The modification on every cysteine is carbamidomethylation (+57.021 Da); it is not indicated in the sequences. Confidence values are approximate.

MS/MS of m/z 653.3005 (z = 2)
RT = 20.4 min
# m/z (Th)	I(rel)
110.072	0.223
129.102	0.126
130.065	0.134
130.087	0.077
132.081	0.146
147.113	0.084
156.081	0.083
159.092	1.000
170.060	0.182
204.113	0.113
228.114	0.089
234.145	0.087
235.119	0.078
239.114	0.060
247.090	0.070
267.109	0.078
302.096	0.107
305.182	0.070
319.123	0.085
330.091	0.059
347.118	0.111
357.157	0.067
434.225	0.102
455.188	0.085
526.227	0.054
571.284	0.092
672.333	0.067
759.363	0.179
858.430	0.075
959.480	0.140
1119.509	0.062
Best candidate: WCTVSTHEASK (99%)
Formula: C55H84N16O19S | Theoretical neutral mass: 1304.5819 Da | Mass error: +3.5 ppm | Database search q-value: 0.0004 | Precursor neutral mass: 1304.586 Da | Order not shown by the fragments: none
Fragment annotation: {"110.072": "imm(H)", "129.102": "y1-H2O", "130.087": "y1-NH3", "147.113": "y1", "159.092": "imm(W)", "234.145": "y2", "239.114": "int TH", "267.109": "int HE", "305.182": "y3", "319.123": "a2", "347.118": "b2", "434.225": "y4", "455.188": "int STHE", "571.284": "y5", "672.333": "y6", "759.363": "y7", "858.430": "y8", "959.480": "y9", "1119.509": "y10"}

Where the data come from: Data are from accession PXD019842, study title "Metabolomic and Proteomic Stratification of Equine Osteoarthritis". Organism(s): Equus caballus. Experimental condition: material: synovial fluid; extract: native (no depletion). Protein digestion was performed with trypsin. For these measurements the instrument was Q Exactive.